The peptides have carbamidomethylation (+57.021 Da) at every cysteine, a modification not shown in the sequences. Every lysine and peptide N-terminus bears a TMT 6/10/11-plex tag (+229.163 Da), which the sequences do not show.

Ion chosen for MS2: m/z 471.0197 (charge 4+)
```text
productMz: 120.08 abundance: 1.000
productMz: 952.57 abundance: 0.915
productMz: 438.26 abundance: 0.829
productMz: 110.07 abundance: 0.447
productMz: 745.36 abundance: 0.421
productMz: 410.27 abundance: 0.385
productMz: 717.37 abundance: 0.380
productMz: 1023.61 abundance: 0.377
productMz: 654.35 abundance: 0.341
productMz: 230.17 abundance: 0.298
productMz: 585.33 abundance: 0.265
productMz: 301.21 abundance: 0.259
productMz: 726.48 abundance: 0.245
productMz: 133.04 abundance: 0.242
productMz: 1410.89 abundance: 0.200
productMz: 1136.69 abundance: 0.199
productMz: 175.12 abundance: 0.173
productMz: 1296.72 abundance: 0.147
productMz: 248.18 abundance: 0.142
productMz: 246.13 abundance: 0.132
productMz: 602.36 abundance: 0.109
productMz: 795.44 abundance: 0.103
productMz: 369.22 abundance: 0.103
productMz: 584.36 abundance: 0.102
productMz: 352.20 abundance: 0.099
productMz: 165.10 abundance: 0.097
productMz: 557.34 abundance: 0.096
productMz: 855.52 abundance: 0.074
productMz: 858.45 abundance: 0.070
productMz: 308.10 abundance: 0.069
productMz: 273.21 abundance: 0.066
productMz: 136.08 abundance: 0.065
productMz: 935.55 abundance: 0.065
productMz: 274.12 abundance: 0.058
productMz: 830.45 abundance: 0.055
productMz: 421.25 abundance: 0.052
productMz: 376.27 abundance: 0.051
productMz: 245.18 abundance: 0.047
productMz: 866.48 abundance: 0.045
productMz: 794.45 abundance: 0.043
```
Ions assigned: 175.12 (y1 +R), 369.22 (y3 +PP), 726.48 (y4 +K), 855.52 (y5 +E), 952.57 (y6 +P), 1023.61 (y7 +A), 1136.69 (y8 +L), 1296.72 (y9 +C), 301.21 (b1 +A), 438.26 (b2 +H), 585.33 (b3 +F), 745.36 (b4 +C), 858.45 (b5 +L), 352.20 (y3-NH3), 935.55 (y6-NH3), 273.21 (a1), 410.27 (a2), 557.34 (a3), 717.37 (a4), 830.45 (a5), 246.13 (CL-CO internal), 274.12 (CL internal), 308.10 (FC internal), 584.36 (PEK internal), 110.07 (imm H), 120.08 (imm F), 133.04 (imm C(cam)), 230.17 (whole tag)
Putative peptide: AHFCLAPEKPPR
Reliability: 99%
Modifications: only the fixed ones
Share of listed intensity explained: 85%
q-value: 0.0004
Source protein: Peroxisomal carnitine O-octanoyltransferase (NEMVEDRAFT_v1g184485, A7S1E0)
Residues: 187-198
Measured neutral mass: 1880.050 Da

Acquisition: The specimen is from Nematostella vectensis. Recorded for this sample: material: decellularized mesoglea (extracellular matrix). The peptides come from proteins digested with trypsin. Instrument used: Q Exactive.